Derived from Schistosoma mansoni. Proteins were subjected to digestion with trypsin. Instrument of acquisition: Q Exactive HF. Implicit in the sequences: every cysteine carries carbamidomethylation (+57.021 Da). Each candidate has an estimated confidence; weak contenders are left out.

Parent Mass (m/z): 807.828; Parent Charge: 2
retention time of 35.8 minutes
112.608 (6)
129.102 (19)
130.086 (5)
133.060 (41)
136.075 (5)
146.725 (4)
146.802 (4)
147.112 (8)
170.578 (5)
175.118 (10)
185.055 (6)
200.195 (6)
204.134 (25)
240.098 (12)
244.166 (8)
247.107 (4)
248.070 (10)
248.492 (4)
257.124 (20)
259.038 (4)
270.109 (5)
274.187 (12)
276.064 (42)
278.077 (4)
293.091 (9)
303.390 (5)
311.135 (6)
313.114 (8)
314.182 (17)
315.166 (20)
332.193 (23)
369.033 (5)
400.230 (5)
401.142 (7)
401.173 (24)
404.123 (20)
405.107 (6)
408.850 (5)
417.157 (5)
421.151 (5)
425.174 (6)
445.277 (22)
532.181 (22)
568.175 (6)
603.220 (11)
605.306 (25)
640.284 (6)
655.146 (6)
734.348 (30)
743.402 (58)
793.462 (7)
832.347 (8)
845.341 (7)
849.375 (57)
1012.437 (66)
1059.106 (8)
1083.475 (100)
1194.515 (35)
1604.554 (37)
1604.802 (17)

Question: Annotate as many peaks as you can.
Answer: y1 +K (147.11); y2 +G (204.13); y3 +Q (332.19); y4 +L (445.28); y5 +C (605.31); y6 +E (734.35); y7 +D (849.38); y8 +Y (1012.44); y9 +A (1083.48); b2 +DC (276.06); b3 +Q (404.12); b4 +Q (532.18); b5 +A (603.22); y1-H2O (129.10); y1-NH3 (130.09); y3-H2O (314.18); y3-NH3 (315.17); y7-NH3 (832.35); y10-NH3 (1194.52); a2 (248.07); internal QQ (257.12); internal DEC (405.11); internal CQQ (417.16); immonium Y (136.08)

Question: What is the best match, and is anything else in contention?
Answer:
#1 DCQQAYDECLQGK [99%]

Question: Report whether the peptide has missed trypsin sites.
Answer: No missed sites.

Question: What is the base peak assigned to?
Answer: m/z 1083.475, ion y9, the last 9 residues (AYDECLQGK), charge 1+.

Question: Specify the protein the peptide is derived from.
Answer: RRM domain-containing protein (c6969_g1_i1, A0A146MGA5), residues 68 to 80 (not unique: other genes encoding it, 2).

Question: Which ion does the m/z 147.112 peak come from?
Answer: m/z 147.112 is assigned as y1, that is, the last residue (K), charge 1+.